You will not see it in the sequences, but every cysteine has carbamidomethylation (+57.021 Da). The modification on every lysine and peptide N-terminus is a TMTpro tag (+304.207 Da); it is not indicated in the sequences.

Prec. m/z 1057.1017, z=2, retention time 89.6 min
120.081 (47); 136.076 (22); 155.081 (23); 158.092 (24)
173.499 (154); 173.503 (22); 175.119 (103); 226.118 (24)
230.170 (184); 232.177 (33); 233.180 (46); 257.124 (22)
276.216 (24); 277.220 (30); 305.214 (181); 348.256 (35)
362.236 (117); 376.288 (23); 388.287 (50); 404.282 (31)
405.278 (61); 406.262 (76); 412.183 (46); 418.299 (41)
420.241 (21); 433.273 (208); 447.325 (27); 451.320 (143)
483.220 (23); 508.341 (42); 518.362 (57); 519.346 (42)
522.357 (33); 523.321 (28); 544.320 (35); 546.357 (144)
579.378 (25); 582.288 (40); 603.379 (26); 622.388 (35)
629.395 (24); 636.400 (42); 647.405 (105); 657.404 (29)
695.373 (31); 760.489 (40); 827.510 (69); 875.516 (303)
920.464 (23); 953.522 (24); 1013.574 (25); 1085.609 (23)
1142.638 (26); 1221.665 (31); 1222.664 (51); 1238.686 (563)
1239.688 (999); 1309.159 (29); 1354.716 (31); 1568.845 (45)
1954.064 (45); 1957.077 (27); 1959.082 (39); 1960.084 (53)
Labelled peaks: y(13) at 1238.686, b(6) at 875.516, b(2) at 433.273, cleaved tag at 305.214, b(3) at 546.357, b(1) at 362.236, b(4) at 647.405, y(1) at 175.119, y(8) at 827.510, a(2) at 405.278, a(3) at 518.362, internal PGAGE at 412.183, b(5) at 760.489, y(5) at 544.320, y(13)-NH3 at 1221.665, y(6) at 657.404, y(10) at 1013.574, b(4)-H2O at 629.395, internal PGA at 226.118, y(1)-NH3 at 158.092, internal PGAGEA at 483.220, internal GAQ at 257.124
Peptide call: GALTLDPGAGEAVLGAQLR
Confidence: confident, 99%
Modifications: only the fixed ones
Calculated monoisotopic mass: 2112.1864 Da
Backbone bonds with an ion: 11 of 18
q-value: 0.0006
Organism: Rattus norvegicus
Precursor neutral mass: 2112.189 Da
Order not shown by the fragments: P7-A9, G10-E11, A12-V13, G15-L18

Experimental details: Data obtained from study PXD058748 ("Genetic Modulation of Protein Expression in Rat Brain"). The sample material stems from Rattus norvegicus. Experimental condition: material: whole brain. Peptides were generated by digestion with trypsin. Note that the data were acquired on Orbitrap Fusion with HCD fragmentation.